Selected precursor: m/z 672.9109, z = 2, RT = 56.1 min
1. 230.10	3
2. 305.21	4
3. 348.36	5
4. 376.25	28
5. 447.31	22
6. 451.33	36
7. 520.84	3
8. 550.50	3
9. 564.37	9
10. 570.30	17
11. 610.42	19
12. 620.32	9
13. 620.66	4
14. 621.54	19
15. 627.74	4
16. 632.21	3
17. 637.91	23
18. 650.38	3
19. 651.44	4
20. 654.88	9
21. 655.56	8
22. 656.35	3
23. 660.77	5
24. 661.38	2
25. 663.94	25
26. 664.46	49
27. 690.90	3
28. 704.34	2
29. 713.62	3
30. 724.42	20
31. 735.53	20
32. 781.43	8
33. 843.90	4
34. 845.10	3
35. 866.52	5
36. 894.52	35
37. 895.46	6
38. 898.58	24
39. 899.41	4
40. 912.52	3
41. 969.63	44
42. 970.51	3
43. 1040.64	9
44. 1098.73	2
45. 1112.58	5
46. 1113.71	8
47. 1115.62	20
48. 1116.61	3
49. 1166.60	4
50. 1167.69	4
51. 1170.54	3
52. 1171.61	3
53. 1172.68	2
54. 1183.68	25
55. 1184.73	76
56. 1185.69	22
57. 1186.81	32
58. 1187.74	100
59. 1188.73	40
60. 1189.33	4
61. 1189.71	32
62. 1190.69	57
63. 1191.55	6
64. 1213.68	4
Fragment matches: y1 +K[TMTpro] = 451.33, y2 +L = 564.37, y3 +G = 621.54, y4 +N = 735.53, y5 +Y = 898.58, y6 +A = 969.63, b1 +[TMTpro]-A = 376.25, b2 +A = 447.31, b3 +Y = 610.42, b4 +N = 724.42, b5 +G = 781.43, b6 +L = 894.52, a1 = 348.36, a6 = 866.52, prec-H2O++ = 663.94, b6 isotope = 895.46, y5 isotope = 899.41, y6 isotope = 970.51
Match: [TMTpro]-AAYNGLK[TMTpro], probability 99%
Modified residues: a TMTpro tag on the N-terminus and a TMTpro tag on K7 | Error: +1.1 ppm | Share of listed intensity explained: 34% | Bond coverage: 6 of 6 | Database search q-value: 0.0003 | Protein match: Peptidoglycan D,D-transpeptidase PbpA (KY5_4099c, A0A291QC99) | Location: 146-152

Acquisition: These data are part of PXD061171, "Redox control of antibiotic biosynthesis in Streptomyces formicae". The sample originates from Streptomyces formicae. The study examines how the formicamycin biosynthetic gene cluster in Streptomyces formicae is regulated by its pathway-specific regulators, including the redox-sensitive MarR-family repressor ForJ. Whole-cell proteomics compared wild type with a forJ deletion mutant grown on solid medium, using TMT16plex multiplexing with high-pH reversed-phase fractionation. Conditions of this sample: material: whole-cell biomass; medium: SFM agar; time: 5 days growth. The protease used was trypsin. Setup: Orbitrap Eclipse, CID. Fragment masses are of low resolution, good to about 0.5 m/z.